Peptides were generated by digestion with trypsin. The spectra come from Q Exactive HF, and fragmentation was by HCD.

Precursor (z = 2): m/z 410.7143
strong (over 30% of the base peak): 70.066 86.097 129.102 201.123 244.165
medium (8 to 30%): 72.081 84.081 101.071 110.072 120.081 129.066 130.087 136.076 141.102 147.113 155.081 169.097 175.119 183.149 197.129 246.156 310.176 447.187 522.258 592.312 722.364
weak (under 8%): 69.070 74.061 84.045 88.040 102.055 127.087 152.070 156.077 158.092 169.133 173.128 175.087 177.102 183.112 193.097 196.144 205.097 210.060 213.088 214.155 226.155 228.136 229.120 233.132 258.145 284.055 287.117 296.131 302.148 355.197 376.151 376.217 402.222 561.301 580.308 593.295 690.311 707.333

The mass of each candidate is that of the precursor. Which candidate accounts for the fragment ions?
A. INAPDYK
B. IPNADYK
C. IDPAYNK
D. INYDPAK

INAPDYK, candidate A. b and y ions matched in the spectrum: 6 for A, 3 for B, 4 for C and 4 for D.

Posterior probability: 90%
Explained peaks:
mz,ion
86.097,imm. L/I
70.066,imm. P
129.102,y1-H2O
147.113,y1
136.076,imm. Y
84.081,imm. K-NH3
310.176,y2
130.087,y1-NH3
447.187,internal APDY
522.258,y4
228.136,b2
593.295,y5
707.333,y6
88.040,imm. D
690.311,y6-NH3
376.151,internal PDY